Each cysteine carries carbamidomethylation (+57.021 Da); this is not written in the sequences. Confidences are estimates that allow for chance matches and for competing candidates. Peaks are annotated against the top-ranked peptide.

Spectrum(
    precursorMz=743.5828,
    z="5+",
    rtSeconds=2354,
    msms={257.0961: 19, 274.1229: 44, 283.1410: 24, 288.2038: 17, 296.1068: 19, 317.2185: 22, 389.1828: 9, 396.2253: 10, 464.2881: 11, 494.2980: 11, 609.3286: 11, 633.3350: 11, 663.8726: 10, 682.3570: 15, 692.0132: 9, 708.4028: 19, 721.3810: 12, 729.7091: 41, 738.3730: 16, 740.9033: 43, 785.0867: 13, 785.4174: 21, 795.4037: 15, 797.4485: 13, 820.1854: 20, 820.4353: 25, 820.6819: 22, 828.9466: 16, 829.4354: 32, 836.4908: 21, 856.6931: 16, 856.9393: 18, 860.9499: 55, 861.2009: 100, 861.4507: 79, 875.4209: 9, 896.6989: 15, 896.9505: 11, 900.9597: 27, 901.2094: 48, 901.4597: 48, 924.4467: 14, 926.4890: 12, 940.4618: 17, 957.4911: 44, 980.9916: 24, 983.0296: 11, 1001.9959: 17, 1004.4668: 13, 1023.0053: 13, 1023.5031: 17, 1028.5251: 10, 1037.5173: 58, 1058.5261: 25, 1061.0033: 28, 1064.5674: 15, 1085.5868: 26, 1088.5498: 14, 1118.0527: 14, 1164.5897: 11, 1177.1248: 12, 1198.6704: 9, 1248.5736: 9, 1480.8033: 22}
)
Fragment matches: 317.2185 is y3, 464.2881 is y4, 682.3570 is y6, 829.4354 is y7, 957.4911 is y8, 1085.5868 is y9, 1198.6704 is y10, 663.8726 is y11^2, 1480.8033 is y13, 740.9033 is y13^2, 797.4485 is y14^2, 926.4890 is y16^2, 983.0296 is y17^2, 1064.5674 is y18^2, 1177.1248 is y20^2, 785.0867 is y20^3, 274.1229 is b2, 875.4209 is b14^2, 1061.0033 is b17^2, 940.4618 is y8-NH3, 283.1410 is int PGQ, 389.1828 is int PQY, 396.2253 is int LPGQ, 785.4174 is y20^3 13C
Likeliest peptide: LCYSSDHEKLKPQYLEELPGQLKQFSMFLGK - 0.99
Monoisotopic mass: 3712.8633 Da; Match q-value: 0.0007; Taxon: Homo sapiens

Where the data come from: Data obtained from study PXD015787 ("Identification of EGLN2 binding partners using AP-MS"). This sample is of Homo sapiens origin. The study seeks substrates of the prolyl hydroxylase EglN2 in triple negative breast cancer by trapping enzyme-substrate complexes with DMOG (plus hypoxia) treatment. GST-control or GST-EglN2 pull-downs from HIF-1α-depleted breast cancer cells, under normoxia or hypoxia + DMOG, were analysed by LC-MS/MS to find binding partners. Sample details: material: cell lysate GST pull-down; extract: GST affinity purification, tryptic peptides. Enzyme: trypsin. The fragmentation method was HCD, and the measurements were made on Q Exactive.